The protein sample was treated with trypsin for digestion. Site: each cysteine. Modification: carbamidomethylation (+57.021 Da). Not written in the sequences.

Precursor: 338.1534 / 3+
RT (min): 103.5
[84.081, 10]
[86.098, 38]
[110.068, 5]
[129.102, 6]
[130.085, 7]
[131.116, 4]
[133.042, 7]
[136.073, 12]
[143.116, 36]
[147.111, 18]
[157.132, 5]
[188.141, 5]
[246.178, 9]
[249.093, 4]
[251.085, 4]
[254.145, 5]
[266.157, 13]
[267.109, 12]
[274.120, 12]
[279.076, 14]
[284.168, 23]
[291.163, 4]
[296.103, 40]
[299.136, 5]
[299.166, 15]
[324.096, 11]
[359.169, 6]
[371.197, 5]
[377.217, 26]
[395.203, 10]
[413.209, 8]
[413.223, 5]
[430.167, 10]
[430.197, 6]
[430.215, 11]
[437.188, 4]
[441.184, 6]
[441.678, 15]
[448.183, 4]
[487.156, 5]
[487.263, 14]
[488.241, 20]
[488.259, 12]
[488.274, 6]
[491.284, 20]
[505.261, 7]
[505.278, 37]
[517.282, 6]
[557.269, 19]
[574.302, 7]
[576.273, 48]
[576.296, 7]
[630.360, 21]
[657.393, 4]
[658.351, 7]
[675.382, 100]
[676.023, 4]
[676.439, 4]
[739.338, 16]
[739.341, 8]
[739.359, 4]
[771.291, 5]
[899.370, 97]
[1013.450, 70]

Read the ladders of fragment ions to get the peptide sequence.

Precursor neutral mass is 1011.438 Da (m/z 338.1534, charge state 3+).

Beginning at water plus a proton (19.018), read the y ions from the C-terminus:
y1 147.111: +128.093 = K
y2 284.168: +137.057 = H
y3 413.209: +129.041 = E
y4 576.273: +163.064 = Y
y5 739.341: +163.068 = Y
y6 899.370: +160.029 = C(+57.02)
Last y ion to MH+: 113.08 = L/I

b series, read from the N-terminus, beginning at a proton (1.007):
b2 274.120: +273.113 = maybe C(+57.02) + L/I, or S + W; order not shown
b3 437.188: +163.068 = Y

The peptide ICYYEHK is the match, with a theoretical mass of 1011.448 Da. Note that the steps do not separate L from I.

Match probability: 99%
Peak labels:
147.111	y1+
284.168	y2+
413.209	y3+
576.273	y4+
739.341	y5+
899.370	y6+
274.120	b2+
437.188	b3+
129.102	y1-H2O+
130.085	y1-NH3+
266.157	y2-H2O+
395.203	y3-H2O+
441.184	y6-H2O++
441.678	y6-NH3++
430.167	int. YEH
84.081	immonium K-NH3
86.098	immonium L/I
110.068	immonium H
133.042	immonium C(cam)
136.073	immonium Y